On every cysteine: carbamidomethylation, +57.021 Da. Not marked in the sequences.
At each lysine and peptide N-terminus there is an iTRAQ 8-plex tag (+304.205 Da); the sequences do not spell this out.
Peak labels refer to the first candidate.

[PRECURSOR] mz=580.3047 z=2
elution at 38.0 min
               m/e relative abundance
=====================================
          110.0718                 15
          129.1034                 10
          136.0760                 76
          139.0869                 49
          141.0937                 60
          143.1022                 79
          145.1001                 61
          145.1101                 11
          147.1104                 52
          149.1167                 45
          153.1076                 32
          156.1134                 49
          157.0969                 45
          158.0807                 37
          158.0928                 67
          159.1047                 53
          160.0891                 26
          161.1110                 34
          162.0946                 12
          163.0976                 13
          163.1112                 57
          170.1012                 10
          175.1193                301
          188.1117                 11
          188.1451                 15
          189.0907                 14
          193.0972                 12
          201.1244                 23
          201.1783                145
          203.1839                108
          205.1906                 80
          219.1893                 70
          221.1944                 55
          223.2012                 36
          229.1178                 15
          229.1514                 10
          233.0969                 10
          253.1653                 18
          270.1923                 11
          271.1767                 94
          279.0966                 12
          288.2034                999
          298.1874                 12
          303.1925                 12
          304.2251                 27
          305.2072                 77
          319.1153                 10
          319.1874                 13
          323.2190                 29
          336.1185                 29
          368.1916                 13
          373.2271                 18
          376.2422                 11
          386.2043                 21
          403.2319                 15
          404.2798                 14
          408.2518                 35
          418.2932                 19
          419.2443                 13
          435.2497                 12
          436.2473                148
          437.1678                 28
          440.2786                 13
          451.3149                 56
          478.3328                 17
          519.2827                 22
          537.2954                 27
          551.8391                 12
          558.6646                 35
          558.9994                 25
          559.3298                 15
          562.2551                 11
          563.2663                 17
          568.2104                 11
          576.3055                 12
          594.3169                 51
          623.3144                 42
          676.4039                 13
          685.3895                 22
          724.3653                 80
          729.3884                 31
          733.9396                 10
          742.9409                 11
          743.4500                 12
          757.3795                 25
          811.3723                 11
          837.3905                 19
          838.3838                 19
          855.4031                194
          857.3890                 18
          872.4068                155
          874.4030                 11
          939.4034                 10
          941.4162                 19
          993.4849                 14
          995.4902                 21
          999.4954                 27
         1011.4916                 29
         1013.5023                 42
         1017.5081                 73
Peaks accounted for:
175.1193,y1
288.2034,y2
403.2319,y3
623.3144,y5
724.3653,y6
436.2473,b1
537.2954,b2
594.3169,b3
757.3795,b4
872.4068,b5
158.0928,y1-NH3
270.1923,y2-H2O
271.1767,y2-NH3
386.2043,y3-NH3
519.2827,b2-H2O
576.3055,b3-H2O
408.2518,a1
729.3884,a4
201.1244,internal DL-CO
229.1178,internal DL
279.0966,internal YD
336.1185,internal GYD
437.1678,internal TGYD
136.0760,Y immonium
Leading candidate: MTGYDLR
Estimated confidence: almost certain
Formula: C43[13C]7H82N13[15N]O15S
Calculated mass: 1158.6010 Da
Precursor mass error: -5.3 ppm
Bond coverage: 6 of 6
Stretches of unproven order: none

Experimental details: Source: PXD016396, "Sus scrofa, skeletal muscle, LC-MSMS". The sample material stems from Sus scrofa domesticus. Sample conditions: run type: fraction series; strain: Duroc x Landrace x Large White crossbred; material: longissimus dorsi skeletal muscle; multiplexed diets: control (1.31% lysine), lysine deficiency (0.83% lysine), lysine rescue, pooled reference; fraction: 14. The protein sample was treated with trypsin for digestion. Instrument: Orbitrap Fusion (fragmentation by HCD).